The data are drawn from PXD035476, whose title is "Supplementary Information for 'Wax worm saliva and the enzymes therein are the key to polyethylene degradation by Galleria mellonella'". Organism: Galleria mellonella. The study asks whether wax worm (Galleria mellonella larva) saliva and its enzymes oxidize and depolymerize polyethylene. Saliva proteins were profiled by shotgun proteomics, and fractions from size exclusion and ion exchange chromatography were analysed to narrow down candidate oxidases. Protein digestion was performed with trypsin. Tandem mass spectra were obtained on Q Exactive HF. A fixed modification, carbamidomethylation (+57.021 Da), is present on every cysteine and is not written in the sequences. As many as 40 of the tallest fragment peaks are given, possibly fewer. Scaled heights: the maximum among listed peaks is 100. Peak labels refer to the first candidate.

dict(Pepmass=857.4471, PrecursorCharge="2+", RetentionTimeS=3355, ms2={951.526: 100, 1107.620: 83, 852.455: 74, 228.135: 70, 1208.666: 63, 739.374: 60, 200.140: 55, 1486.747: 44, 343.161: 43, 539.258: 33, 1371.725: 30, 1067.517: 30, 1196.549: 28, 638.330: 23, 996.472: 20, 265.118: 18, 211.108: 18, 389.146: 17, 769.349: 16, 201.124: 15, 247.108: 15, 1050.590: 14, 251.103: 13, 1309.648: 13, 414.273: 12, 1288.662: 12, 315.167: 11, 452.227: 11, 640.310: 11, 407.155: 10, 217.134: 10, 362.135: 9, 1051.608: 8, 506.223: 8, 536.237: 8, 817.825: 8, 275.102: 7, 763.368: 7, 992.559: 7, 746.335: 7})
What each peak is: 452.227: y4 | 539.258: y5 +S | 638.330: y6 +V | 739.374: y7 +T | 852.455: y8 +L | 951.526: y9 +V | 1050.590: y10 +V | 1107.620: y11 +G | 1208.666: y12 +T | 1371.725: y13 +Y | 1486.747: y14 +D | 228.135: b2 +NL | 343.161: b3 +D | 506.223: b4 +Y | 763.368: b7 +TGV | 211.108: b2-NH3 | 746.335: b7-NH3 | 200.140: a2 | 315.167: a3 | 201.124: int(TV) | 247.108: int(YT-H2O) | 265.118: int(YT)
Best hit: NLDYTGVVLTVSGYGR (confident)
Calculated monoisotopic mass: 1712.8733 Da | Cleavages seen: 11 of 15 | Neutral mass: 1712.880 Da